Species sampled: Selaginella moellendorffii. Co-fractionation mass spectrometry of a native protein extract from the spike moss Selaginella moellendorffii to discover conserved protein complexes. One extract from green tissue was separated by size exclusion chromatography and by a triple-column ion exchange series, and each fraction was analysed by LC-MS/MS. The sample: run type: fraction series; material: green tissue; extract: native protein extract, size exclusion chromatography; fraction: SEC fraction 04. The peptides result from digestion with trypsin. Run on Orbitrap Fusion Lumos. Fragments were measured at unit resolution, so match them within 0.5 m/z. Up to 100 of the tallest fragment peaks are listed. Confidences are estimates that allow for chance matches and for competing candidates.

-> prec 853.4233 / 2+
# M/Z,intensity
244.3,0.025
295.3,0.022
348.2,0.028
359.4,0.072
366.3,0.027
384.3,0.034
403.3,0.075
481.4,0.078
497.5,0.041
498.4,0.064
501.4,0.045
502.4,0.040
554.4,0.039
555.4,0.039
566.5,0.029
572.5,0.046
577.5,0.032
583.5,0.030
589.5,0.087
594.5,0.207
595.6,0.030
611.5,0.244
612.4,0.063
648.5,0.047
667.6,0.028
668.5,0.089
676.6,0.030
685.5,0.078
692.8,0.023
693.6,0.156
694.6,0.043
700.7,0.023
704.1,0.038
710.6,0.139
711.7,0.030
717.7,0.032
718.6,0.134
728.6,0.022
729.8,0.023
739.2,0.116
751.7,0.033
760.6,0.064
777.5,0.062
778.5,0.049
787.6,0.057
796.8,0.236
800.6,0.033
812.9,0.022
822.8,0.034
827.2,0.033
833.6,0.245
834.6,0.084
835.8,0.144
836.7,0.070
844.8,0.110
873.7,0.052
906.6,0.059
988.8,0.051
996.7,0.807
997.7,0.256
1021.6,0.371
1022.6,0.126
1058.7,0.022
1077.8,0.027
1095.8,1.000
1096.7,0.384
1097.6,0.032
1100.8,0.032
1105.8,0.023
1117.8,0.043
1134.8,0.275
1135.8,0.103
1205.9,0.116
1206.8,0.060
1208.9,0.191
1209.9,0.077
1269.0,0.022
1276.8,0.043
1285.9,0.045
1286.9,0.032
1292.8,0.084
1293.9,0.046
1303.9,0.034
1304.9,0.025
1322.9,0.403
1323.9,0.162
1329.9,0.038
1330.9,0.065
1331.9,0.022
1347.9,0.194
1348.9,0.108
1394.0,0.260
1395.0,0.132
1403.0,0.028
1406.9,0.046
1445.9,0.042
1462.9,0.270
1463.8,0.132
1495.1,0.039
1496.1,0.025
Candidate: NPTANIVYDESVVER [99%]
Formula: C73H116N20O27
Calculated monoisotopic mass: 1704.8319 Da
Mass error: +0.1 ppm
Intensity explained: 61%
Cleavages seen: 11 of 14
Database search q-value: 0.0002
Neutral mass: 1704.832 Da
Peak labels: 295.3 is b3-H2O+; 403.3 is y3+; 481.4 is b5-NH3+; 498.4 is b5+; 572.5 is y5-NH3+; 583.5 is a6+; 589.5 is y5+; 594.5 is b6-NH3+; 595.6 is b6-NH3+ 13C; 611.5 is b6+; 612.4 is b6+ 13C; 693.6 is b7-NH3+; 694.6 is b7-NH3+ 13C; 710.6 is b7+; 711.7 is b7+ 13C; 718.6 is y6+; 739.2 is y13-H2O++; 796.8 is y14++; 833.6 is y7+; 834.6 is y7+ 13C; 844.8 is parent-H2O++; 873.7 is b8+; 988.8 is b9+; 996.7 is y8+; 997.7 is y8+ 13C; 1077.8 is y9-H2O+; 1095.8 is y9+; 1096.7 is y9+ 13C; 1117.8 is b10+; 1208.9 is y10+; 1209.9 is y10+ 13C; 1285.9 is b12-H2O+; 1303.9 is b12+; 1322.9 is y11+; 1323.9 is y11+ 13C; 1394.0 is y12+; 1395.0 is y12+ 13C; 1403.0 is b13+